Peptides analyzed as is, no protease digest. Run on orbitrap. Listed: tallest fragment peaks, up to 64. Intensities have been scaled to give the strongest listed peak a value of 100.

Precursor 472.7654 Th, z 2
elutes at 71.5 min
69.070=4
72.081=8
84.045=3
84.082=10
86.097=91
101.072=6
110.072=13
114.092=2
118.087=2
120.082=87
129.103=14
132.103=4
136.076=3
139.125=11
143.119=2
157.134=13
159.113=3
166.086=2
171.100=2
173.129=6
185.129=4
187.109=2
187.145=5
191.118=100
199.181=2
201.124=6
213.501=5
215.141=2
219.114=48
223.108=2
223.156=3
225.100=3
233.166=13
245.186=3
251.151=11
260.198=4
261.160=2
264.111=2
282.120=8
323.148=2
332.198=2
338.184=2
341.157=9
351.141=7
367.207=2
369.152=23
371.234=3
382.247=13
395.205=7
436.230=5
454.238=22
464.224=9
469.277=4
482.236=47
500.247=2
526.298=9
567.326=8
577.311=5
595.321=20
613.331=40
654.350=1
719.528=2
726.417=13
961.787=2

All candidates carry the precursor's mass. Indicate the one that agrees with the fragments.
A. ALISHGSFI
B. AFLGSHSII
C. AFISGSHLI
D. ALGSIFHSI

Candidate C: AFISGSHLI. b and y ions matched to peaks: 2 for A, 7 for B, 9 for C and 2 for D.

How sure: 0.99
Labelled peaks:
132.103  y1
245.186  y2
382.247  y3
469.277  y4
526.298  y5
613.331  y6
726.417  y7
219.114  b2
332.198  b3
114.092  y1-H2O
595.321  y6-H2O
191.118  a2
173.129  int(IS-CO)
201.124  int(IS)
223.156  int(HL-CO)
225.100  int(SH)
233.166  int(FI-CO)
251.151  int(HL)
261.160  int(FI)
264.111  int(GSH-H2O)
282.120  int(GSH)
338.184  int(SHL)
369.152  int(SGSH)
395.205  int(GSHL)
86.097  imm. L/I
110.072  imm. H
120.082  imm. F